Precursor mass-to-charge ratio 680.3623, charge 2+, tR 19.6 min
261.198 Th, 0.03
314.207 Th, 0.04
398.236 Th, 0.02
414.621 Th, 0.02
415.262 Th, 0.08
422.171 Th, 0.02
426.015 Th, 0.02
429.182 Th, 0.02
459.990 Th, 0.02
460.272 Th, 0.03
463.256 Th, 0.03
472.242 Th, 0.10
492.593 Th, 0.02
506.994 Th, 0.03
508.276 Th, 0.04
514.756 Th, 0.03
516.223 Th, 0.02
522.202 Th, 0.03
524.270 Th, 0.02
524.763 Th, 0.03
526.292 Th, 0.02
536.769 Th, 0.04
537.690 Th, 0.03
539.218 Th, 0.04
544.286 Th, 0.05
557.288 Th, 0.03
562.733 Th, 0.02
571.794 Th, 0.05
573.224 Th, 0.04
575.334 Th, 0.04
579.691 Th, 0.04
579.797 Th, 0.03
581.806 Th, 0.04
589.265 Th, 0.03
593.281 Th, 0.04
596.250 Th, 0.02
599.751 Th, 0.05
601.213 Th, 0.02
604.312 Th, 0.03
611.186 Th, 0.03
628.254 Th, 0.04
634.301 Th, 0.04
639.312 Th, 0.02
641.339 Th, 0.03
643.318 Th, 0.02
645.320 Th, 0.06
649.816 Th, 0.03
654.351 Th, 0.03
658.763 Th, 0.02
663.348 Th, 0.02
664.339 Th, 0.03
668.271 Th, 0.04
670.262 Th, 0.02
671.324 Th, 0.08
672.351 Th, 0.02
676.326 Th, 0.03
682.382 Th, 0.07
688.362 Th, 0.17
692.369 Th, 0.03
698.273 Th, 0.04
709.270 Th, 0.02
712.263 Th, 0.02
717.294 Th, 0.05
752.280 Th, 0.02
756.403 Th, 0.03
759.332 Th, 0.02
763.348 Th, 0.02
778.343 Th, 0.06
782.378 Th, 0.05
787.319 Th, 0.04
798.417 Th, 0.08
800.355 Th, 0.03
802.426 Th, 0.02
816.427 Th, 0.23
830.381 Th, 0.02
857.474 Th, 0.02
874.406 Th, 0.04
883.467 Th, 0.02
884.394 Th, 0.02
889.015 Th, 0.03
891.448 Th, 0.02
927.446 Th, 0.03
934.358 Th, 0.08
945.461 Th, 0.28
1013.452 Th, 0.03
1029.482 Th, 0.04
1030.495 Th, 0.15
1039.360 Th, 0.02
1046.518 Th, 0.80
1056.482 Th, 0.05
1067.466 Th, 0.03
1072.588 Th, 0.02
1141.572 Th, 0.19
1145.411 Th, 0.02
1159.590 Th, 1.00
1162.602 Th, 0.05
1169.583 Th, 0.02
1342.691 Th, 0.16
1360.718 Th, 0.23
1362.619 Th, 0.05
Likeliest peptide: TVITEQNNEAIK
Confidence in the match: 0.99
PTMs: none
Monoisotopic mass: 1358.7042 Da
Intensity explained: 53%
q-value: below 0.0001
Protein match: Drug resistance transporter, EmrB/QacA subfamily (SAMN05444388_102365, A0A1M5J2Y9)
Position in protein: 2-13
Assignments:
1159.590	y10
1046.518	y9
945.461	y8
816.427	y7
1141.572	y10-H2O
688.362	y6
472.242	int. ITEQ
415.262	b4
671.324	y6-NH3
798.417	y7-H2O
571.794	y10-NH3^2+
314.207	b3
1029.482	b9
557.288	y5-NH3
514.756	y9-H2O^2+
460.272	y4
654.351	b6-H2O
927.446	y8-H2O
526.292	b5-H2O
672.351	b6

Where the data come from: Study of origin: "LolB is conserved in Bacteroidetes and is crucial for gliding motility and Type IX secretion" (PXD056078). Organism(s): Flavobacterium johnsoniae. The enzyme used for digestion was trypsin. Measured on timsTOF Pro.